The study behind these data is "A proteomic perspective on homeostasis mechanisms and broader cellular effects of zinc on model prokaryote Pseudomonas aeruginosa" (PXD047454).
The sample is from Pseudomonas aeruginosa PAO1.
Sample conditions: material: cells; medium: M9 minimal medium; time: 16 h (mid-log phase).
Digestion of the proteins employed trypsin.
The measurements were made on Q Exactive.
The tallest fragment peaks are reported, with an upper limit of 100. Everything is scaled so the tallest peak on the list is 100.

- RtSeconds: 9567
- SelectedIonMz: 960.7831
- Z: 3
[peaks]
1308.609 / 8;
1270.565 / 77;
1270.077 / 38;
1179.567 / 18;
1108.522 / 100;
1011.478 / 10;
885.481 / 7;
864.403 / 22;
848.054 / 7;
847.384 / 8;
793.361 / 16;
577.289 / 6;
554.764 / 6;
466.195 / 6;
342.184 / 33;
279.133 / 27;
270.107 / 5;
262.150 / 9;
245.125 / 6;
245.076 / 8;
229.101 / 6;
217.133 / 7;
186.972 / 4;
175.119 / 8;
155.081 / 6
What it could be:
1. DEADQSTLLVAQATEEAPFASESVESR (90%)
Modified residues: none | Elemental formula: C120H190N32O50 | Calculated monoisotopic mass: 2879.3309 Da | Bonds covered: 10 of 26 | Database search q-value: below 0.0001 | Taxon: Pseudomonas aeruginosa | Order taken from the database: D1-E2, A3-E15, S21-E22, S23-E25
Fragment matches:
* 175.119 = y1
* 245.076 = b2
* 245.125 = y2-NH3
* 262.150 = y2
* 554.764 = y10++
* 577.289 = y5
* 793.361 = y7
* 847.384 = y8-NH3
* 864.403 = y8
* 1011.478 = y9
* 1108.522 = y10
* 1179.567 = y11
* 1308.609 = y12